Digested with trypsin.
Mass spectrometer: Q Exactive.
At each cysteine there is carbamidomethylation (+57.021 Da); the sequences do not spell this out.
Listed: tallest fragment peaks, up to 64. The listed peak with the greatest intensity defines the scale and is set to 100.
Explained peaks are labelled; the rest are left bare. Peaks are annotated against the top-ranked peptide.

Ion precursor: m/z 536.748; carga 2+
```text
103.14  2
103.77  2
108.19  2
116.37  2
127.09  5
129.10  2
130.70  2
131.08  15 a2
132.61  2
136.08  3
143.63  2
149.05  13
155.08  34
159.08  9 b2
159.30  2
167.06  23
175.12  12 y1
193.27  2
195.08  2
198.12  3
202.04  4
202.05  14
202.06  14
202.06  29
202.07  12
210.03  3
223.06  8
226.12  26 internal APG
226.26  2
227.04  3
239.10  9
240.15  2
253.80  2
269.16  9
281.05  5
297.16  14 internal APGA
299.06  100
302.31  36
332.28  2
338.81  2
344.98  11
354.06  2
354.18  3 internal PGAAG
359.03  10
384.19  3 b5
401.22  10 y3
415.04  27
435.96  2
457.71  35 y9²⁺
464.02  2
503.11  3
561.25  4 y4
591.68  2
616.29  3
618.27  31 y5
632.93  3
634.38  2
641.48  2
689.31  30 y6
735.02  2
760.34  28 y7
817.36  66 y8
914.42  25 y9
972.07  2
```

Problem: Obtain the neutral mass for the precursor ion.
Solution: 1071.481 Da; that is (m/z − 1.00728) times 2.

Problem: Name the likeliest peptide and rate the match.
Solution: SAPGAAGCPER (0.99)

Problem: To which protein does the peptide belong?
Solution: Serine protease HTRA1 (HTRA1, F1N152), residues 37 to 47.

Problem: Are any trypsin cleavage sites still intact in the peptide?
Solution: No missed cleavages.

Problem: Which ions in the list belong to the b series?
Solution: b2 and b5.

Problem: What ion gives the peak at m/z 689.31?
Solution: It is y6 at m/z 689.31: the last 6 residues (AGCPER), charge 1+.